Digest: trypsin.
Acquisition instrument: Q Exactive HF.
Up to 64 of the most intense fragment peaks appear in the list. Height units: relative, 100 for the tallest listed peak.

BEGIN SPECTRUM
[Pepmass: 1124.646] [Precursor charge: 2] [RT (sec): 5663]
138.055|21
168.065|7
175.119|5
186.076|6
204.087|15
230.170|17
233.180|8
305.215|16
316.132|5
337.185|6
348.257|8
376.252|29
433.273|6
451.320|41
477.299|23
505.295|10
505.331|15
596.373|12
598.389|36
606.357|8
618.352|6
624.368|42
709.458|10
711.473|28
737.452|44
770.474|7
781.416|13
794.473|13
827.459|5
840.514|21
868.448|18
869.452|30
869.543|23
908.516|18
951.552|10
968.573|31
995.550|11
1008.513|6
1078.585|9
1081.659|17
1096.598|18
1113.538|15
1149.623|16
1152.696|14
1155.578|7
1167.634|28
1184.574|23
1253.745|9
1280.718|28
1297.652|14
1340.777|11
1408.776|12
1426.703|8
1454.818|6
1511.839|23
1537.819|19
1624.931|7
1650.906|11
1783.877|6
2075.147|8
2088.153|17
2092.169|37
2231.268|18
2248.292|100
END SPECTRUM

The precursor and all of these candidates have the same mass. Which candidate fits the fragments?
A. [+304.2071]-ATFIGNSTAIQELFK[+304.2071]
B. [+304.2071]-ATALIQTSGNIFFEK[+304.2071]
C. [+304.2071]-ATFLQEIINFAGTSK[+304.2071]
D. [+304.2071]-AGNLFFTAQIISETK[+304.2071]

A. The matched b and y ions number 25 for A, 3 for B, 7 for C and 4 for D.

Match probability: 99%
Peak annotations:
451.320: y1
598.389: y2
711.473: y3
840.514: y4
968.573: y5
1081.659: y6
1152.696: y7
1253.745: y8
1340.777: y9
1454.818: y10
1511.839: y11
1624.931: y12
376.252: b1
477.299: b2
624.368: b3
737.452: b4
794.473: b5
908.516: b6
995.550: b7
1096.598: b8
1167.634: b9
1280.718: b10
1408.776: b11
1537.819: b12
1650.906: b13
951.552: y5-NH3
606.357: b3-H2O
1078.585: b8-H2O
1149.623: b9-H2O
348.257: a1
596.373: a3
709.458: a4
2248.292: precursor
305.215: cleaved tag